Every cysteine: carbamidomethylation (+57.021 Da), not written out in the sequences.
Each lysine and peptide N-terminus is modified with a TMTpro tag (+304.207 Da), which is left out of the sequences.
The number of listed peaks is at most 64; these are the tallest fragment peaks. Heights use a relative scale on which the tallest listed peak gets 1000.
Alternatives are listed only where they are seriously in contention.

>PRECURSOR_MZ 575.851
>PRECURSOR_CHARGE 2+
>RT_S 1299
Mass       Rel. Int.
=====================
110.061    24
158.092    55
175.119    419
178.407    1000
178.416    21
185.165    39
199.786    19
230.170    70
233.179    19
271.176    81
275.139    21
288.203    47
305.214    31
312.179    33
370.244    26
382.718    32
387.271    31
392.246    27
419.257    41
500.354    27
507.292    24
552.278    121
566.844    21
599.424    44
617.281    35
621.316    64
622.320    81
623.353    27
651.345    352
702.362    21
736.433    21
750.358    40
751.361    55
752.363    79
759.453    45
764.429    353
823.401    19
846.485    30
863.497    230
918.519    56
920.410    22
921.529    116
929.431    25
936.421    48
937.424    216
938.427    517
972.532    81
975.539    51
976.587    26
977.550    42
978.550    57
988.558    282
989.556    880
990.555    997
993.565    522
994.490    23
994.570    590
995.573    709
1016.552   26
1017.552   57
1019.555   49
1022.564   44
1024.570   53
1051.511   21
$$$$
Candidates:
#1 SCVIVLR - low
#2 SCVIVIR - low
Peak annotations (best match): y(1) at 175.12, b(4) at 764.43, b(3) at 651.35, b(5) at 863.50, b(2) at 552.28, y(2)-NH3 at 271.18, y(1)-NH3 at 158.09, y(2) at 288.20, y(6) at 759.45, y(5) at 599.42, y(3) at 387.27, intact tag at 305.21, a(3) at 623.35, b(1) at 392.25, y(4) at 500.35, b(6) at 976.59, y(3)-NH3 at 370.24, a(4) at 736.43, precursor-H2O(2+) at 566.84

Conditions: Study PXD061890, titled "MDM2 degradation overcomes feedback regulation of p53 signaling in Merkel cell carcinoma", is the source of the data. Sample origin: Homo sapiens. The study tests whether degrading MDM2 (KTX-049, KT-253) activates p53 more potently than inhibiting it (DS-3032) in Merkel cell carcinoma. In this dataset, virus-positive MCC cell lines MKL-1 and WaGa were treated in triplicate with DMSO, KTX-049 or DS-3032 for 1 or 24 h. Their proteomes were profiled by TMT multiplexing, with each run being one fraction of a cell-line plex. Digestion was done with trypsin. Acquired on Orbitrap Fusion Lumos with HCD.